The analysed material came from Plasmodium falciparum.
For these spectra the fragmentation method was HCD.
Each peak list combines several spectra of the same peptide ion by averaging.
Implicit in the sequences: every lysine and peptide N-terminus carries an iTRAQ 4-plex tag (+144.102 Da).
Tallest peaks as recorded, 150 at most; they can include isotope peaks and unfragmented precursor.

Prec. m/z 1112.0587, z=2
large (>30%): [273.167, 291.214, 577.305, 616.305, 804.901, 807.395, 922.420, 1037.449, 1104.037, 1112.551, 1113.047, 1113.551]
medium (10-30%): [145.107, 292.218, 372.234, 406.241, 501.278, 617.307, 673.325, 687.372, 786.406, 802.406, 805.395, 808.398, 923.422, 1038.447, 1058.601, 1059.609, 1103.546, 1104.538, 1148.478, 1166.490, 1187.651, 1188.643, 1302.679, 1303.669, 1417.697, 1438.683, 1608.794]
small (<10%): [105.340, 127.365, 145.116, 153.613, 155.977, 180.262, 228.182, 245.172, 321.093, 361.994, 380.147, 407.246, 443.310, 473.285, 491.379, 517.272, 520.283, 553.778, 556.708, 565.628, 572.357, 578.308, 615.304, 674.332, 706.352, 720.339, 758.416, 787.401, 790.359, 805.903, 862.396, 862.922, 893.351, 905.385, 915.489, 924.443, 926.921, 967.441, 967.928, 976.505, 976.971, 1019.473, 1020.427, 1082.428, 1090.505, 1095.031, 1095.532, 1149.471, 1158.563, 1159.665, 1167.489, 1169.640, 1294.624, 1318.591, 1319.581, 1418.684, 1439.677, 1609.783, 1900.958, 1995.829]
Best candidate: QVEDGIKENDTEGNDK - confident, 99%
Elemental formula: C83[13C]9H151N24[15N]3O36
Calculated mass: 2222.1028 Da
Intensity explained: 54%
Cleavages seen: 15 of 15
Identified fragments:
- y1, 291.21
- y7, 922.42
- b4, 616.31
- y6, 807.40
- b1, 273.17
- y4, 577.31
- precursor-NH3++ iso1, 1104.04
- b8, 1187.65
- b5, 673.33
- b7, 1058.60
- y7 iso1, 923.42
- b3, 501.28
- y2, 406.24
- tag ion, 145.11
- b6, 786.41
- precursor-NH3++ iso2, 1104.54
- y6 iso1, 808.40
- b8 iso1, 1188.64
- precursor-NH3++, 1103.55
- b2, 372.23
- b4 iso1, 617.31
- y1 iso1, 292.22
- b7 iso1, 1059.61
- y9-NH3, 1148.48
- y4 iso1, 578.31
- a1, 245.17
- a6, 758.42
- GIKE internal, 572.36
- y9-NH3 iso1, 1149.47
- GIK internal, 443.31
- a8, 1159.67
- b5 iso1, 674.33
- y3, 520.28
- y5, 706.35
- a3, 473.29
- b8-H2O, 1169.64
- b6 iso1, 787.40
- y2 iso1, 407.25